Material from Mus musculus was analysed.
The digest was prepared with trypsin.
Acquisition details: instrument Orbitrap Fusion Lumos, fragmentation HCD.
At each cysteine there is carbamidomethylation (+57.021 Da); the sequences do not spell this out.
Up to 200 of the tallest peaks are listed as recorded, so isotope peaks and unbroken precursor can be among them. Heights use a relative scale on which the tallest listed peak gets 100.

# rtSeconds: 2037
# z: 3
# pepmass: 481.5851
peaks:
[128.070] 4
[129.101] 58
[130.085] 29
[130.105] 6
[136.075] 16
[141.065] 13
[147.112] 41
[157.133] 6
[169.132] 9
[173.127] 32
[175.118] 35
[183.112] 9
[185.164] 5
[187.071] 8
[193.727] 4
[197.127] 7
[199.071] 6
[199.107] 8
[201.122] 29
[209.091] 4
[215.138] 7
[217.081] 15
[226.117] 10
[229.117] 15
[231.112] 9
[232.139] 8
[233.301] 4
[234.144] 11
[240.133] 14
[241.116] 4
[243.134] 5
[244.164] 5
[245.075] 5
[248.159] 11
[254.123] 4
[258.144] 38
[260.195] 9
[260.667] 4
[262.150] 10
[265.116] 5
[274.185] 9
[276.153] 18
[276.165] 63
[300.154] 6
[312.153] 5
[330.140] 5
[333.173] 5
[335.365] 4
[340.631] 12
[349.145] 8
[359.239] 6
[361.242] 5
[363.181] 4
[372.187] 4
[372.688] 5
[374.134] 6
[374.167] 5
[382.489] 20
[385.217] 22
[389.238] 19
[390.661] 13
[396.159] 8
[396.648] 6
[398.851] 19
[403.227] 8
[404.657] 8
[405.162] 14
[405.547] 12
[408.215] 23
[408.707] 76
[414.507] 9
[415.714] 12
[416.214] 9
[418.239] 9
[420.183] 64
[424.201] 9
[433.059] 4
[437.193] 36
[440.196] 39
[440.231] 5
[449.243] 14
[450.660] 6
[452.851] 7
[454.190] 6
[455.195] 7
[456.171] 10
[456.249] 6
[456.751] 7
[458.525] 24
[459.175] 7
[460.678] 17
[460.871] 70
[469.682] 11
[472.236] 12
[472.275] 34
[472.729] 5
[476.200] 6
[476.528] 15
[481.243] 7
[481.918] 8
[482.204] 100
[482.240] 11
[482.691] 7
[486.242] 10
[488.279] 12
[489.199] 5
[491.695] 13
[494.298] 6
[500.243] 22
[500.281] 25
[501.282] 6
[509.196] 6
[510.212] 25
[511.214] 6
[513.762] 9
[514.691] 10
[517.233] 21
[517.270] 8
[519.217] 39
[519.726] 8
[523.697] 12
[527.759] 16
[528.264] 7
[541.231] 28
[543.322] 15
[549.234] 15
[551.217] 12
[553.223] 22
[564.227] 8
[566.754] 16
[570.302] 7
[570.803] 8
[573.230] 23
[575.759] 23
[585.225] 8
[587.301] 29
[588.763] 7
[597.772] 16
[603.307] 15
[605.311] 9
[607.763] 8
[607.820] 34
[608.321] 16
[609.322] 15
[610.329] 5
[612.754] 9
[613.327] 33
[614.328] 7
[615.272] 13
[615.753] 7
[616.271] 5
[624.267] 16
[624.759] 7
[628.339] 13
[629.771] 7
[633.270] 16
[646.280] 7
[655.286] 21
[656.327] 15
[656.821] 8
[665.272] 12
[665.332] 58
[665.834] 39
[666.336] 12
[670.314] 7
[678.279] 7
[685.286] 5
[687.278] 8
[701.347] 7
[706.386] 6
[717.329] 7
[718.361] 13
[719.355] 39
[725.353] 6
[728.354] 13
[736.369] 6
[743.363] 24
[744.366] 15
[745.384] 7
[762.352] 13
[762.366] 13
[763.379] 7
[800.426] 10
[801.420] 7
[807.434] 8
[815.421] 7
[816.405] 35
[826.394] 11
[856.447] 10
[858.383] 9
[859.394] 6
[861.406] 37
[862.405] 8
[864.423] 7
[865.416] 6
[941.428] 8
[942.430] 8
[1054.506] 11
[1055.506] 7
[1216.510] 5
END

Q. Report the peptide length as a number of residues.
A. Number of residues: 12.

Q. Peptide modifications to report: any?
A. Yes, record dehydration on T9.

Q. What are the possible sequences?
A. LDLRDDKDT[Dehydrated]IEK (fairly confident)

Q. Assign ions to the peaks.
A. 147.112 (y1 +K), 276.153 (y2 +E), 389.238 (y3 +I), 472.275 (y4 +T[Dehydrated]), 587.301 (y5 +D), 415.714 (y7(2+) +DK), 607.820 (y10(2+) +LRD), 405.547 (y10(3+)), 665.332 (y11(2+) +D), 229.117 (b2 +LD), 613.327 (b5 +LRD), 728.354 (b6 +D), 856.447 (b7 +K), 486.242 (b8(2+) +D), 1054.506 (b9 +T[Dehydrated]), 527.759 (b9(2+)), 129.101 (y1-18), 130.085 (y1-17), 258.144 (y2-18), 656.327 (y11-18(2+)), 201.122 (a2), 312.153 (int. DT[Dehydrated]I), 385.217 (int. DLR), 500.243 (int. DLRD), 130.105 (y1-18 iso1), 416.214 (y7(2+) iso1), 528.264 (b9(2+) iso1), 608.321 (y10(2+) iso1), 614.328 (b5 iso1), 665.834 (y11(2+) iso1), 666.336 (y11(2+) iso2), 1055.506 (b9 iso1)